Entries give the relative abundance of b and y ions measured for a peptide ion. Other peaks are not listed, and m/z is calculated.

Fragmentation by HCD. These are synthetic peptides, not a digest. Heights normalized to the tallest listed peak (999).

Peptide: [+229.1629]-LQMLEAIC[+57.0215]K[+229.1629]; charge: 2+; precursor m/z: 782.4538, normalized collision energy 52
343.254 999 b1
376.276 160 y1
471.313 859 b2
536.306 130 y2
602.353 260 b3
649.390 30 y3
715.437 100 b4
720.428 20 y4
844.480 100 b5
915.517 20 b6

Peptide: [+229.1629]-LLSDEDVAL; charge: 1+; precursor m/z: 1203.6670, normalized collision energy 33
343.254 380 b1
456.338 300 b2
543.370 110 b3
658.397 420 b4
787.440 180 b5
902.467 999 b6
1001.535 310 b7
1072.572 230 b8

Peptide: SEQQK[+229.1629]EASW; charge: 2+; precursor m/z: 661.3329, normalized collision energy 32
205.097 669 y1
217.082 509 b2
292.129 999 y2
345.140 210 b3
415.732 130 b5^2+
473.199 100 b4
480.253 100 b6^2+
515.772 140 b7^2+
830.457 480 b5
849.467 749 y5
959.500 729 b6
977.525 400 y6
1030.537 649 b7
1105.584 200 y7
1117.569 190 b8

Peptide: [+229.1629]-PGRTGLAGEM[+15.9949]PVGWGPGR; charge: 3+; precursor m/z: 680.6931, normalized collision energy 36
175.119 227 y1
270.676 91 b3^2+
329.193 91 y3
349.711 45 b5^2+
386.215 272 y4
406.253 45 b6^2+
413.222 136 y8^2+
441.772 91 b7^2+
470.282 136 b8^2+
534.804 681 b9^2+
572.294 136 y5
608.321 227 b10^2+
629.315 590 y6
706.382 45 b12^2+
728.384 227 y7
734.893 91 b13^2+
811.499 45 b6
825.437 999 y8
882.536 45 b7
933.480 45 b17^2+
972.472 45 y9
1068.600 182 b9

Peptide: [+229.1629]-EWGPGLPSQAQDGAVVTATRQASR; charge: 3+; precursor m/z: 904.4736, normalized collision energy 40
175.119 320 y1
262.151 50 y2
333.188 70 y3
359.213 899 b1
359.701 20 y6^2+
395.220 30 y7^2+
445.744 30 y8^2+
461.247 130 y4
495.278 50 y9^2+
544.812 30 y10^2+
545.292 390 b2
580.331 40 y11^2+
602.314 539 b3
608.841 809 y12^2+
617.348 30 y5
666.355 40 y13^2+
699.366 50 b4
718.395 30 y6
730.384 50 y14^2+
756.388 939 b5
765.903 60 y15^2+
789.433 40 y7
829.932 10 y16^2+
869.472 999 b6
873.448 360 y17^2+
890.480 80 y8
921.974 290 y18^2+
966.525 10 b7
978.516 30 y19^2+
989.549 60 y9
1007.027 20 y20^2+
1053.557 100 b8
1055.554 130 y21^2+
1084.064 110 y22^2+
1088.617 30 y10
1177.104 120 y23^2+
1181.615 90 b9
1216.676 240 y12
1252.652 50 b10
1269.151 40 b23^2+
1331.703 30 y13
1495.738 30 b12
1623.797 20 b14

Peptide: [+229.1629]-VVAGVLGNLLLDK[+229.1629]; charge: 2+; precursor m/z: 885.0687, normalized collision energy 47
329.239 999 b1
376.276 519 y1
428.307 420 b2
491.303 100 y2
499.344 230 b3
556.366 410 b4
604.387 70 y3
655.434 180 b5
717.471 40 y4
768.518 50 b6
825.540 40 b7
830.555 10 y5
939.582 60 b8
1001.619 10 y7
1052.667 10 b9

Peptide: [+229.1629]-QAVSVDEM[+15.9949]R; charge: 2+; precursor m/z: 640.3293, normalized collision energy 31
175.119 170 y1
322.154 370 y2
358.229 340 b1
429.266 200 b2
451.197 539 y3
528.334 290 b3
566.224 20 y4
615.366 130 b4
714.435 140 b5
752.324 100 y6
829.462 999 b6
851.393 70 y7
922.430 140 y8
958.504 659 b7
1105.540 60 b8

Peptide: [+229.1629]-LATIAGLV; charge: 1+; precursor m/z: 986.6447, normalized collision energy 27
343.254 270 b1
359.229 20 y4
414.291 350 b2
515.339 579 b3
573.361 10 y6
628.423 939 b4
644.398 20 y7
699.460 999 b5
756.482 589 b6
869.566 989 b7

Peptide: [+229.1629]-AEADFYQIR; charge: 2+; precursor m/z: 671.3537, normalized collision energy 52
175.119 719 y1
288.203 100 y2
301.207 290 b1
416.262 30 y3
430.250 280 b2
501.287 130 b3
579.325 20 y4
616.314 999 b4
726.393 90 y5
763.382 100 b5

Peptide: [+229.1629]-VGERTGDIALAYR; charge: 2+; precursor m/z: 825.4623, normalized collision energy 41
175.119 999 y1
329.239 230 b1
338.182 90 y2
386.260 140 b2
409.219 100 y3
472.754 350 b7^2+
515.303 110 b3
522.303 100 y4
564.814 250 b9^2+
568.315 110 y10^2+
621.356 150 b10^2+
656.875 160 b11^2+
706.425 370 y6
944.500 430 b7
979.521 100 y9
1128.621 110 b9
1475.806 170 b12

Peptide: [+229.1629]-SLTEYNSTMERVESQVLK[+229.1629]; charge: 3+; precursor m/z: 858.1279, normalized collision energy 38
317.202 500 b1
376.276 999 y1
430.286 214 b2
489.360 500 y2
531.334 143 b3
588.428 214 y3
594.369 285 y8^2+
660.377 428 b4
716.487 71 y4
771.377 143 b11^2+
803.519 357 y5
823.440 214 b5
885.432 143 b13^2+
932.561 143 y6
937.483 143 b6
957.004 214 y14^2+
1021.525 71 y15^2+
1031.630 71 y7
1042.512 143 b16^2+
1099.054 71 b17^2+
1128.591 143 y17^2+

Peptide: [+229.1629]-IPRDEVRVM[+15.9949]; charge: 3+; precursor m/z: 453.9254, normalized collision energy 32
166.053 454 y1
265.122 127 y2
298.708 309 b3^2+
343.254 999 b1
356.221 563 b4^2+
420.742 836 b5^2+
470.277 527 b6^2+
509.261 236 y8^2+
520.291 363 y4
548.327 163 b7^2+
597.861 254 b8^2+
649.334 200 y5
764.361 254 y6
840.478 18 b5

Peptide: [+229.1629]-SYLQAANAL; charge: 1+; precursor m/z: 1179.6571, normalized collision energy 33
317.202 220 b1
480.266 490 b2
593.350 609 b3
721.408 999 b4
792.445 679 b5
863.482 460 b6
977.525 360 b7
1048.562 210 b8